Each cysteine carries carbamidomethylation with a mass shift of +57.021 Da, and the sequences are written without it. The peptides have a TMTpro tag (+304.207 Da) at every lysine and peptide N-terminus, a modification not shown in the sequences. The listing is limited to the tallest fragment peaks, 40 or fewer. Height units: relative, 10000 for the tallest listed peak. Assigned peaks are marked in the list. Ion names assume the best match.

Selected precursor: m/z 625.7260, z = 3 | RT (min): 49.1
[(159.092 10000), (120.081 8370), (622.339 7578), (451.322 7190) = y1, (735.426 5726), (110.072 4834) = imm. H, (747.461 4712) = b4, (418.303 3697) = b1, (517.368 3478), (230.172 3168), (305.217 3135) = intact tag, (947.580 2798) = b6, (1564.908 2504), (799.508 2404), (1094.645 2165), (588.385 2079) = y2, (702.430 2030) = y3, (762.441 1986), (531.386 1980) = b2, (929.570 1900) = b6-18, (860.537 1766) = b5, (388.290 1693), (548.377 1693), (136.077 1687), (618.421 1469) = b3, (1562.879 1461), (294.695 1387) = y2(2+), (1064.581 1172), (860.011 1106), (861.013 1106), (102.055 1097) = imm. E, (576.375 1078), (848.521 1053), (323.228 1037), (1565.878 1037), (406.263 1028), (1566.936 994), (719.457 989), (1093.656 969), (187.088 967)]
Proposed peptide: LISELSLLNHK [high, 99%]
Modified residues: only the fixed ones | Molecular formula: C73[13C]14H149N17[15N]4O23 | Monoisotopic mass: 1874.1486 Da | Bond coverage: 9 of 10 | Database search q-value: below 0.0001 | Order taken from the database: none

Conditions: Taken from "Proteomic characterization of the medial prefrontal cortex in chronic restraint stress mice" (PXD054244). Source species: Mus musculus. The sample: material: medial prefrontal cortex. The proteins underwent trypsin digestion. Instrument of acquisition: Orbitrap Fusion Lumos.